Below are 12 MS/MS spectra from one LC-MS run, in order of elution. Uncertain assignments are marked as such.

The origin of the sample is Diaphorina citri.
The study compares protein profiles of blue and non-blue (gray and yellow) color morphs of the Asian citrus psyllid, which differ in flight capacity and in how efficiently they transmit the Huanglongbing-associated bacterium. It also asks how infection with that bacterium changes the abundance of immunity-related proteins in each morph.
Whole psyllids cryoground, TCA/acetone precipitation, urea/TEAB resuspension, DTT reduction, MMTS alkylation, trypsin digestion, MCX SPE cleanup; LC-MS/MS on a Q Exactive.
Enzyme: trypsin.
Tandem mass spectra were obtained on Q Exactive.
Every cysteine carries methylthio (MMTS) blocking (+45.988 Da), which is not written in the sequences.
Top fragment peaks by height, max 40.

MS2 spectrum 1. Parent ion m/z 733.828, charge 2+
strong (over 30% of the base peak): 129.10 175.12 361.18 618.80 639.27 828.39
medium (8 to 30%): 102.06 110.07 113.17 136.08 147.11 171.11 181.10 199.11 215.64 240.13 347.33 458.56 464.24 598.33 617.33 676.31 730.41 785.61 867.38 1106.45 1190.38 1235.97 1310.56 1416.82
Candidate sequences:
* DDNRVIDYN(+0.98)GER | 0.99
Modifications: deamidation on N9
Cleavages seen: 6 of 11
Order not fixed by the main ion series: N3-V5, I6-D7, Y8-N9, G10-E11
Assignments: 102.06 -> immonium E, 136.08 -> immonium Y, 175.12 -> y1, 361.18 -> y3, 618.80 -> y10²⁺, 639.27 -> y5, 676.31 -> y11²⁺, 828.39 -> b7, 867.38 -> y7

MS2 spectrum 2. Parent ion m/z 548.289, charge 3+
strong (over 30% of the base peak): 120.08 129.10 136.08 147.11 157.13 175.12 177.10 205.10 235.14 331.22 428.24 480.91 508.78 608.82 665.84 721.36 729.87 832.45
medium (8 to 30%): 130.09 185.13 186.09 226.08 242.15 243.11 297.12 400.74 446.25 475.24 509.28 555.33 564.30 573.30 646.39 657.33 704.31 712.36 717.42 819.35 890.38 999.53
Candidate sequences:
* ALQNAESEVAALN(+0.98)RR | 0.98
Modifications: deamidation on N13
Cleavages seen: 9 of 14
Order not fixed by the main ion series: A1-L2, S7-E8, V9-L12
Assignments: 157.13 -> a2, 175.12 -> y1, 185.13 -> b2, 186.09 -> internal NA, 242.15 -> internal LQ, 243.11 -> internal QN, 331.22 -> y2, 400.74 -> y7²⁺, 428.24 -> y3-H2O, 446.25 -> y3, 508.78 -> y9²⁺, 564.30 -> y10-H2O²⁺, 573.30 -> y10²⁺, 608.82 -> y11²⁺, 657.33 -> y12-NH3²⁺, 665.84 -> y12²⁺, 721.36 -> y13-NH3²⁺, 729.87 -> y13²⁺, 999.53 -> y9-NH3

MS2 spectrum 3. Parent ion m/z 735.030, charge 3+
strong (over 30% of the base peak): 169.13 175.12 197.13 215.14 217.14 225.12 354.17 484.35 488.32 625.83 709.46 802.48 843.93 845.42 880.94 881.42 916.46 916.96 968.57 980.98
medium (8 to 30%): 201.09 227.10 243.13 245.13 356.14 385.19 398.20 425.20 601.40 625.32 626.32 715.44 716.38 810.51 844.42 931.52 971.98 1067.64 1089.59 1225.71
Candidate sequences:
* ELEAAE(+14.02)DRADSAESNLSLIR | 0.65
* ELEAAED(+14.02)RADSAESNLSLIR | 0.25
The fragments leave the site open.
Assignments, assuming the first: 175.12 -> y1, 201.09 -> internal EA, 215.14 -> a2, 225.12 -> b2-H2O, 243.13 -> b2, 354.17 -> b3-H2O, 425.20 -> b4-H2O, 488.32 -> y4, 601.40 -> y5, 715.44 -> y6, 716.38 -> y13²⁺, 802.48 -> y7, 845.42 -> y15²⁺, 880.94 -> y16²⁺, 916.46 -> y17²⁺, 916.96 -> y17²⁺ isotope, 931.52 -> y8, 971.98 -> y18-H2O²⁺, 980.98 -> y18²⁺, 1089.59 -> y10

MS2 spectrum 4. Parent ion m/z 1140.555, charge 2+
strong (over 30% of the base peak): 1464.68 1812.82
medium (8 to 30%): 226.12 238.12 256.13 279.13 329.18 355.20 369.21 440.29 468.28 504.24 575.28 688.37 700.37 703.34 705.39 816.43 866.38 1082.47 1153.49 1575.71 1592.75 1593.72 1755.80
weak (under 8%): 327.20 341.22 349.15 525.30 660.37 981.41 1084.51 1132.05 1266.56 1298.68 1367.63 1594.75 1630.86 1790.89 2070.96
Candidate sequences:
* IPSAVGYQPTLATDMGTMQE(+14.02)R | 0.80
Assignments: 226.12 -> internal QP, 238.12 -> internal PSA-H2O, 256.13 -> internal PSA, 341.22 -> a4, 349.15 -> internal GYQ, 355.20 -> internal PSAV, 369.21 -> b4, 440.29 -> a5, 468.28 -> b5, 525.30 -> b6, 575.28 -> internal PSAVGY, 660.37 -> a7, 688.37 -> b7, 816.43 -> b8, 866.38 -> y7, 981.41 -> y8, 1082.47 -> y9, 1132.05 -> prec-NH3²⁺, 1153.49 -> y10, 1367.63 -> y12, 1464.68 -> y13, 1575.71 -> y14-NH3, 1592.75 -> y14, 1755.80 -> y15, 1812.82 -> y16

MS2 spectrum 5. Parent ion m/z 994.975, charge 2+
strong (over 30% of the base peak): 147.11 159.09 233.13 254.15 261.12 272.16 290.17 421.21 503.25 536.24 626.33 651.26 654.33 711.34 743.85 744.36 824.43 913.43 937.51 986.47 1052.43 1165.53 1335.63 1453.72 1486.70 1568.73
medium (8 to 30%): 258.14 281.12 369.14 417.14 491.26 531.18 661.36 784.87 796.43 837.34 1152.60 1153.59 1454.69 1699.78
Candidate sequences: no confident match

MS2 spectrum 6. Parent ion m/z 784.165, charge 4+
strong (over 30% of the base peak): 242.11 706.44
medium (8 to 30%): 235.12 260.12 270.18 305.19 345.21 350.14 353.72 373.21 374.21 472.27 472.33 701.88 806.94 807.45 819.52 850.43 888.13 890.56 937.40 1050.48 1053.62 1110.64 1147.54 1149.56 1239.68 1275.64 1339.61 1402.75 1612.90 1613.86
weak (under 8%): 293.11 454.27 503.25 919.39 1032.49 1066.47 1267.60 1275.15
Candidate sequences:
* TTGIVLD(-18.01)SGDGVSHTVPIYEGYALPHAILR | 0.15
* TTGIVLDSGD(-18.01)GVSHTVPIYEGYALPHAILR | 0.15
The fragments leave the site open.
Assignments, assuming the first: 235.12 -> internal PH, 242.11 -> b3-H2O, 260.12 -> b3, 270.18 -> internal GIV, 293.11 -> internal YE, 305.19 -> y5²⁺, 345.21 -> y6-NH3²⁺, 350.14 -> internal YEG, 353.72 -> y6²⁺, 373.21 -> b4, 374.21 -> internal PIY, 454.27 -> b5-H2O, 472.27 -> b5, 472.33 -> y4, 503.25 -> internal PIYE, 701.88 -> y12²⁺, 706.44 -> y6, 806.94 -> y14²⁺, 819.52 -> y7, 850.43 -> y24³⁺, 890.56 -> y8, 1053.62 -> y9, 1110.64 -> y10, 1239.68 -> y11, 1275.15 -> y24²⁺, 1275.64 -> y24²⁺ isotope, 1402.75 -> y12, 1612.90 -> y14

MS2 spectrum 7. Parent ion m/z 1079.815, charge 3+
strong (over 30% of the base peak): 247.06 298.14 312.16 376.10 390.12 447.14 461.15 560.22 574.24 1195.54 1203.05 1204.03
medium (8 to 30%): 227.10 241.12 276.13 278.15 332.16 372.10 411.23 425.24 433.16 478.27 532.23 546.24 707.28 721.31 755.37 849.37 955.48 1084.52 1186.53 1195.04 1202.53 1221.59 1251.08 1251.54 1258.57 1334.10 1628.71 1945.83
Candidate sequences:
* CPE(+14.02)ALFQPSFLGMESCGIHETVYNSIMK | 0.40
Assignments: 247.06 -> b2, 278.15 -> y2, 312.16 -> internal PE(+14.02)A, 332.16 -> internal PSF, 372.10 -> b3-H2O, 390.12 -> b3, 425.24 -> internal PE(+14.02)AL, 433.16 -> a4, 461.15 -> b4, 478.27 -> y4, 546.24 -> a5, 574.24 -> b5, 721.31 -> b6, 755.37 -> y6, 849.37 -> b7, 955.48 -> y8, 1084.52 -> y9, 1186.53 -> y21-NH3²⁺, 1195.04 -> y21²⁺, 1221.59 -> y10

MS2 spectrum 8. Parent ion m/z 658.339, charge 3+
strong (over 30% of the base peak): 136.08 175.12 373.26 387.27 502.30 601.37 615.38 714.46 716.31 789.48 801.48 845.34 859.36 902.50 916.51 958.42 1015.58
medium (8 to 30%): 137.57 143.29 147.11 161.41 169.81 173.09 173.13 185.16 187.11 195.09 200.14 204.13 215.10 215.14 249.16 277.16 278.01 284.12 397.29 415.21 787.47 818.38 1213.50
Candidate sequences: unknown

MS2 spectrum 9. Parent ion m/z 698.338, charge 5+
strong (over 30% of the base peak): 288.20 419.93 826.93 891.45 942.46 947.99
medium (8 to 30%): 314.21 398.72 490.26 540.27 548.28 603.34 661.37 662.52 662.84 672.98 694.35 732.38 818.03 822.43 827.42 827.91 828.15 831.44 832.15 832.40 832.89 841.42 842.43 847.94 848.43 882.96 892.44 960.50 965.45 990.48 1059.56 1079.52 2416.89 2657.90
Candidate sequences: unidentified

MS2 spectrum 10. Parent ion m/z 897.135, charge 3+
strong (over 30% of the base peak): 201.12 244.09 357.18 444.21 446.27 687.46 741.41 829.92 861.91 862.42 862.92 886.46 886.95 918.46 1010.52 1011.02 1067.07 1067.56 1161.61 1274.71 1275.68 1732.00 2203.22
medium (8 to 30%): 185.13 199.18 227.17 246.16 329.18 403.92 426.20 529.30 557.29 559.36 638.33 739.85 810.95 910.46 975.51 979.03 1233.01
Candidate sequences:
* SLQDIIAILGM(+15.99)DELSE(+14.02)EDKLTVAR | 0.35
* SLQDIIAILGM(+15.99)DELSEE(+14.02)DKLTVAR | 0.35
* SLQDIIAILGM(+15.99)DELSEED(+14.02)KLTVAR | 0.15
The fragments leave the site open.
Assignments, assuming the first: 185.13 -> internal IA, 199.18 -> internal II-CO, 201.12 -> b2, 227.17 -> internal II, 244.09 -> internal QD, 246.16 -> y2, 329.18 -> b3, 357.18 -> internal LQD, 426.20 -> b4-H2O, 444.21 -> b4, 446.27 -> y4, 529.30 -> a5, 557.29 -> b5, 559.36 -> y5, 687.46 -> y6, 741.41 -> b7, 829.92 -> y15-CH4SO²⁺, 861.91 -> y15²⁺, 862.42 -> y15²⁺ isotope, 862.92 -> y15²⁺ 2nd isotope, 886.46 -> y16-CH4SO²⁺, 918.46 -> y16²⁺, 1010.52 -> y18²⁺, 1011.02 -> y18²⁺ isotope, 1067.07 -> y19²⁺, 1067.56 -> y19²⁺ isotope, 1161.61 -> y10, 1274.71 -> y11

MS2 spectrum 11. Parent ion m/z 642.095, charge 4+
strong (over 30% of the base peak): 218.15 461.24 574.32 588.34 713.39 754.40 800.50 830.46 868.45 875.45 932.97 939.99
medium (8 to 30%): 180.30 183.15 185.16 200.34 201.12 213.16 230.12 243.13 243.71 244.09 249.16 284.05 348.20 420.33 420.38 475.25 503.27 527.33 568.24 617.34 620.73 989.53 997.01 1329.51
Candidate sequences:
* RKLEGELQTLHSDLDE(+14.02)LLNEAK | 0.20
* RKLEGELQTLHSDLDELLNE(+14.02)AK | 0.15
The fragments leave the site open.
Assignments, assuming the first: 201.12 -> y2-NH3, 218.15 -> y2, 243.13 -> internal LE, 244.09 -> internal NE, 348.20 -> b6-H2O²⁺, 461.24 -> y4, 503.27 -> b13³⁺, 527.33 -> b4, 574.32 -> y5, 713.39 -> b6, 754.40 -> b13²⁺, 830.46 -> y7, 868.45 -> b15²⁺, 939.99 -> b16²⁺

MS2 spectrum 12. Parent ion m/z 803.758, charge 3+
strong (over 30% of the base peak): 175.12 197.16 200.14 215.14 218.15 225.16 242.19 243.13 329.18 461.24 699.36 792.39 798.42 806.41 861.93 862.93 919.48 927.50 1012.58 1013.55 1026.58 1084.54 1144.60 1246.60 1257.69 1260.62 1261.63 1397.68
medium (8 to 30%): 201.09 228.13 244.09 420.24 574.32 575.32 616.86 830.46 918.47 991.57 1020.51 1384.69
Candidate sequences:
* KLEGELQTLHSDLDE(+14.02)LLNEAK | 0.40
Assignments: 200.14 -> y2-H2O, 201.09 -> internal EA, 215.14 -> internal TL, 218.15 -> y2, 225.16 -> b2-NH3, 228.13 -> internal LN, 242.19 -> b2, 243.13 -> internal LE, 244.09 -> internal NE, 329.18 -> y3-H2O, 461.24 -> y4, 574.32 -> y5, 575.32 -> b10²⁺, 699.36 -> y12²⁺, 806.41 -> y14²⁺, 830.46 -> y7, 861.93 -> b15²⁺, 918.47 -> b16²⁺, 1012.58 -> b9, 1084.54 -> y19²⁺, 1260.62 -> y11, 1261.63 -> y11 isotope, 1397.68 -> y12